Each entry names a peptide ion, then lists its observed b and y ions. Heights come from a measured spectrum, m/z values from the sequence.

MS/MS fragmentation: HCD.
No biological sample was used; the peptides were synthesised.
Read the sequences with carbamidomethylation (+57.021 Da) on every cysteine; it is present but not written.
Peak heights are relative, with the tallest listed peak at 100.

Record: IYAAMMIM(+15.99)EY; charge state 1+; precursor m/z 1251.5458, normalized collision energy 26
mz:348.1918 int:7 "b3", mz:419.2289 int:13 "b4", mz:458.1591 int:36 "y3"
mz:550.2694 int:48 "b5", mz:571.2432 int:26 "y4", mz:681.3099 int:100 "b6"
mz:702.2837 int:21 "y5", mz:794.3939 int:47 "b7", mz:833.3242 int:16 "y6"
mz:904.3613 int:9 "y7", mz:941.4293 int:31 "b8", mz:975.3984 int:10 "y8"
mz:1070.4719 int:29 "b9", mz:1138.4618 int:2 "y9"

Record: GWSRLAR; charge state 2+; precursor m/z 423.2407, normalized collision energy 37
mz:175.1190 int:100 "y1", mz:244.1080 int:64 "b2", mz:246.1561 int:24 "y2"
mz:258.1743 int:7 "y4++", mz:301.6903 int:12 "y5++", mz:331.1401 int:4 "b3"
mz:359.2401 int:48 "y3", mz:394.7299 int:5 "y6++", mz:487.2412 int:41 "b4"
mz:600.3253 int:15 "b5", mz:602.3733 int:8 "y5", mz:671.3624 int:18 "b6"

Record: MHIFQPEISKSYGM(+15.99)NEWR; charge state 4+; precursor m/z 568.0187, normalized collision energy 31
mz:175.1190 int:17 "y1", mz:269.1067 int:86 "b2", mz:329.1625 int:11 "b5++"
mz:361.1983 int:51 "y2", mz:377.6889 int:9 "b6++", mz:382.1907 int:100 "b3"
mz:490.2408 int:12 "y3", mz:529.2592 int:41 "b4", mz:538.2523 int:35 "y13+++"
mz:593.7691 int:19 "y9++", mz:604.2838 int:24 "y4", mz:637.2852 int:50 "y10++"
mz:657.3177 int:79 "b5", mz:693.8271 int:69 "y11++", mz:751.3192 int:3 "y5"
mz:758.3484 int:19 "y12++", mz:806.8749 int:32 "y13++", mz:808.3406 int:20 "y6"
mz:883.4131 int:8 "b7", mz:971.4040 int:18 "y7", mz:1058.4360 int:35 "y8"
mz:1186.5310 int:3 "y9", mz:1273.5630 int:4 "y10"

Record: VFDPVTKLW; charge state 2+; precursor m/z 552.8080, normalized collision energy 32
mz:205.0972 int:23 "y1", mz:247.1441 int:47 "b2", mz:318.1812 int:10 "y2"
mz:362.1711 int:38 "b3", mz:372.2262 int:67 "y6++", mz:429.7396 int:15 "y7++"
mz:446.2762 int:19 "y3", mz:459.2238 int:4 "b4", mz:547.3239 int:38 "y4"
mz:646.3923 int:15 "y5", mz:659.3399 int:2 "b6", mz:743.4450 int:100 "y6"
mz:858.4720 int:46 "y7", mz:900.5189 int:11 "b8", mz:1005.5404 int:9 "y8"

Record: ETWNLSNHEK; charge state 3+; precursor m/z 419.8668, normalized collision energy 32
mz:147.1128 int:63 "y1", mz:207.1108 int:5 "y3++", mz:231.0975 int:5 "b2"
mz:264.1323 int:5 "y4++", mz:276.1554 int:11 "y2", mz:307.6483 int:27 "y5++"
mz:364.1903 int:28 "y6++", mz:413.2143 int:31 "y3", mz:421.2118 int:14 "y7++"
mz:514.2514 int:6 "y8++", mz:527.2573 int:24 "y4", mz:614.2892 int:100 "y5"
mz:727.3734 int:31 "y6", mz:841.4163 int:29 "y7"

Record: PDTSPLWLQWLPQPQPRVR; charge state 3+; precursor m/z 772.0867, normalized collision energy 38
mz:175.1190 int:54 "y1", mz:213.0870 int:86 "b2", mz:274.1874 int:4 "y2"
mz:314.1347 int:33 "b3", mz:376.7299 int:11 "y6++", mz:401.1667 int:18 "b4"
mz:489.2856 int:42 "y8++", mz:498.2195 int:5 "b5", mz:527.3412 int:13 "y4"
mz:545.8276 int:15 "y9++", mz:611.3035 int:9 "b6", mz:638.8673 int:19 "y10++"
mz:702.8966 int:28 "y11++", mz:752.4526 int:26 "y6", mz:759.4386 int:49 "y12++"
mz:797.3828 int:5 "b7", mz:852.4783 int:52 "y13++", mz:880.5112 int:3 "y7"
mz:909.0203 int:18 "y14++", mz:910.4669 int:3 "b8", mz:957.5467 int:100 "y15++"
mz:977.5639 int:70 "y8", mz:1001.0627 int:32 "y16++", mz:1051.5865 int:43 "y17++"
mz:1090.6479 int:12 "y9", mz:1109.1000 int:27 "y18++", mz:1276.7273 int:10 "y10"
mz:1404.7859 int:4 "y11"

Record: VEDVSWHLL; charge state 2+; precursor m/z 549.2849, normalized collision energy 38
mz:132.1019 int:9 "y1", mz:229.1183 int:54 "b2", mz:245.1860 int:17 "y2"
mz:344.1452 int:46 "b3", mz:382.2449 int:100 "y3", mz:568.3242 int:15 "y4"
mz:655.3562 int:25 "y5", mz:754.4246 int:8 "y6", mz:869.4516 int:19 "y7"
mz:998.4942 int:11 "y8"

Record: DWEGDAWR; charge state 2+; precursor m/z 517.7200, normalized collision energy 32
mz:175.1190 int:13 "y1", mz:302.1135 int:26 "b2", mz:361.1983 int:5 "y2"
mz:367.1668 int:1 "y6++", mz:431.1561 int:1 "b3", mz:432.2354 int:31 "y3"
mz:460.2065 int:1 "y7++", mz:547.2623 int:5 "y4", mz:604.2838 int:66 "y5"
mz:733.3264 int:100 "y6"

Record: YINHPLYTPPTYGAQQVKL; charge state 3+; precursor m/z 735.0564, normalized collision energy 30
mz:132.1019 int:8 "y1", mz:260.1969 int:42 "y2", mz:277.1547 int:4 "b2"
mz:359.2653 int:7 "y3", mz:369.7003 int:2 "b6++", mz:391.1976 int:6 "b3"
mz:451.2320 int:2 "b7++", mz:453.7558 int:5 "y8++", mz:487.3239 int:6 "y4"
mz:501.7558 int:8 "b8++", mz:528.2565 int:36 "b4", mz:550.2822 int:9 "b9++"
mz:552.8060 int:10 "y10++", mz:598.8086 int:2 "b10++", mz:601.3324 int:100 "y11++"
mz:615.3824 int:5 "y5", mz:625.3093 int:8 "b5", mz:686.4196 int:7 "y6"
mz:738.3933 int:16 "b6", mz:743.4410 int:33 "y7", mz:901.4567 int:26 "b7"
mz:906.5043 int:19 "y8", mz:1002.5043 int:49 "b8", mz:1007.5520 int:13 "y9"
mz:1104.6047 int:35 "y10", mz:1201.6576 int:13 "y11", mz:1297.6576 int:3 "b11"

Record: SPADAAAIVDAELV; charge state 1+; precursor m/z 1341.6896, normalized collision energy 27
mz:256.1292 int:2 "b3", mz:371.1561 int:12 "b4", mz:442.1932 int:14 "b5"
mz:513.2303 int:31 "b6", mz:584.2675 int:95 "b7", mz:697.3515 int:100 "b8"
mz:796.4199 int:47 "b9", mz:911.4469 int:30 "b10", mz:982.4840 int:26 "b11"
mz:1111.5266 int:47 "b12", mz:1224.6107 int:16 "b13"